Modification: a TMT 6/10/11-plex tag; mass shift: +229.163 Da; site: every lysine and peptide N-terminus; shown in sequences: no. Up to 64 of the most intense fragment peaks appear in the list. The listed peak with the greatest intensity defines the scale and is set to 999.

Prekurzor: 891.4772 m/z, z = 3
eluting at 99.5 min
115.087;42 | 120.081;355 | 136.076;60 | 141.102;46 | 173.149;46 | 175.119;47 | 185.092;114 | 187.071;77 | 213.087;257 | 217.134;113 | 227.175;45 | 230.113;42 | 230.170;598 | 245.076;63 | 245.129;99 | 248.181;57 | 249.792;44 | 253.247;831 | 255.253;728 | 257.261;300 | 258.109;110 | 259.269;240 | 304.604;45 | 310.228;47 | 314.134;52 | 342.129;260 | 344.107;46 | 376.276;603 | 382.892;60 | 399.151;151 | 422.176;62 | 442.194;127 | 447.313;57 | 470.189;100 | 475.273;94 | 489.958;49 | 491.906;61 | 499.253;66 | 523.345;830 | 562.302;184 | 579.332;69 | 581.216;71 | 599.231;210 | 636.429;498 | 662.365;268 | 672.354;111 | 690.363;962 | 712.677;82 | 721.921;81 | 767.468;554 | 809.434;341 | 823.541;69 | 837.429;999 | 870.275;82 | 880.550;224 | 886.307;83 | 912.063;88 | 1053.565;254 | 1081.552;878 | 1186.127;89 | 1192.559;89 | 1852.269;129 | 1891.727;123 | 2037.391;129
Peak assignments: F immonium = 120.081, PD-CO internal = 185.092, EG internal = 187.071, PD internal = 213.087, FP-CO internal = 217.134, LL internal = 227.175, intact tag = 230.170, DE internal = 245.076, FP internal = 245.129, EGA internal = 258.109, PDE internal = 342.129, y_1 = 376.276, PDEG internal = 399.151, PDEGA internal = 470.189, b_3 = 475.273, y_2 = 523.345, b_4 = 562.302, PDEGAE internal = 599.231, y_3 = 636.429, a_5 = 662.365, b_5-H2O = 672.354, b_5 = 690.363, y_4 = 767.468, a_6 = 809.434, b_6 = 837.429, y_5 = 880.550, b_8 = 1081.552
Best hit: TSGSQFPFPDEGAELLMLFK (confident)
Modified residues: only the fixed ones; Calculated mass: 2671.3973 Da; Error: +4.7 ppm; Intensity explained: 66%; Bonds covered: 10 of 19; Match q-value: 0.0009; Protein match: Long-chain-alcohol oxidase (KIW84_031998, A0A9D4XWW0); Location: 56-75; Taxon: Pisum sativum; Measured neutral mass: 2671.410 Da

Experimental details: Source species: Lathyrus oleraceus subsp. oleraceus. Sample details: material: seed protein isolate. Digestion was done with trypsin. Mass spectrometer: Q Exactive.